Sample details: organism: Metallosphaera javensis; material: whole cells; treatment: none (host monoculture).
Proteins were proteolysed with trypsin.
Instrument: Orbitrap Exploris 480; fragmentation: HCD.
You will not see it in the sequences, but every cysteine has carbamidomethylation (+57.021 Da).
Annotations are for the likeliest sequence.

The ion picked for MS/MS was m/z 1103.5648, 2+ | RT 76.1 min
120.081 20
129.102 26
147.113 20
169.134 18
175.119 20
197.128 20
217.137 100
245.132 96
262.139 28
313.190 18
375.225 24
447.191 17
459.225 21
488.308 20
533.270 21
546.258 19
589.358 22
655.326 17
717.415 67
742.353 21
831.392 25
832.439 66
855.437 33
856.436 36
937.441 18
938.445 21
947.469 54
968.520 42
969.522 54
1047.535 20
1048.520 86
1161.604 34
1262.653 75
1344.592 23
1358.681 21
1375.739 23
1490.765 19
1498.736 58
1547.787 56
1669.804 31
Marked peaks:
147.113,y1
262.139,y2
375.225,y3
488.308,y4
589.358,y5
717.415,y7
832.439,y8
947.469,y9
1048.520,y10
1161.604,y11
1262.653,y12
1375.739,y13
1490.765,y14
1547.787,y15
245.132,b2
459.225,b4
546.258,b5
831.392,b8
129.102,y1-18
217.137,a2
Match: MLVDSLGDITITN[Deamidated]DGATILDK - 50%; or MLVDSLGDITITN[Deamidated]DGATLLDK - 50%
Leucine and isoleucine cannot be told apart here.
Observed mass: 2205.115 Da